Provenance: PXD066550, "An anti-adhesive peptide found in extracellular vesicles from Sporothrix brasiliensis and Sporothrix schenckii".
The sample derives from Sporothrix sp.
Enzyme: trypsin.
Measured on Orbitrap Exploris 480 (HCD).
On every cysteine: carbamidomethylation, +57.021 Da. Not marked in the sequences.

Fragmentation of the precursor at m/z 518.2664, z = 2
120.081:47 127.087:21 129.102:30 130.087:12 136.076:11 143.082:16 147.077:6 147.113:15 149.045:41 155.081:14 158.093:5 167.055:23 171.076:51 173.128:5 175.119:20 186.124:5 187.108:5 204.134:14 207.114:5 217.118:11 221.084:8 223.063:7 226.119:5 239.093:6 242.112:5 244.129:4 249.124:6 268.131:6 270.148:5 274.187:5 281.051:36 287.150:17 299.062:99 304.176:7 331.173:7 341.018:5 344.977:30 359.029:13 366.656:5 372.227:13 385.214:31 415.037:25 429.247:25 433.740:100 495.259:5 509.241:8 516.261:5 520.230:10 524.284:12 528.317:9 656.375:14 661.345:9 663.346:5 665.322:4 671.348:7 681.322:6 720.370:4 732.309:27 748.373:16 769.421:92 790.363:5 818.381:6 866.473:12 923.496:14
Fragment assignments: 175.119: y1, 524.284: y4, 661.345: y5, 331.173: y5^2, 748.373: y6, 158.093: y1-NH3, 270.148: b3-H2O, 147.077: a2, 120.081: Imm-F
Candidate: SSLSHTFTR 90%
Intensity explained: 11% | Cleavages seen: 4 of 8 | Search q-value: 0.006